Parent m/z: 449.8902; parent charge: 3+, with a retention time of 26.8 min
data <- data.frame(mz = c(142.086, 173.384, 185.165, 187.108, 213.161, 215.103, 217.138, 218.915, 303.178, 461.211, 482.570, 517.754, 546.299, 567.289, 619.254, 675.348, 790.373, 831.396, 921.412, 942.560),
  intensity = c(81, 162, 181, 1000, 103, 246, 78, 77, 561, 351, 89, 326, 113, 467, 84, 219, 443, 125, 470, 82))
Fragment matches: 303.178 (y2) | 546.299 (y4) | 675.348 (y5) | 790.373 (y6) | 921.412 (y7) | 461.211 (y7++) | 517.754 (y8++) | 567.289 (y9++) | 215.103 (b2) | 187.108 (a2) | 185.165 (internal VL-CO) | 213.161 (internal VL)
Proposed sequence: DVVLMDEKDQR, probability 0.99
Modified residues: none
Molecular formula: C55H94N16O21S
Error: -0.9 ppm
Matched intensity: 85%
Backbone bonds with an ion: 7 of 10
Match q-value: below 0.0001
Protein match: Protease 2 (ptrB, A0A0D8FYJ7)
Residues: 248-258
Species: Ferrimicrobium acidiphilum

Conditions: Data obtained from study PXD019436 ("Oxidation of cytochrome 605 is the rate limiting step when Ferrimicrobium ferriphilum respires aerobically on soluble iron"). Taxonomy: Ferrimicrobium acidiphilum DSM 19497. Conditions of this sample: strain: DSM 19497; material: cells. Protein digestion was performed with trypsin. Acquisition details: instrument Orbitrap Fusion, fragmentation HCD.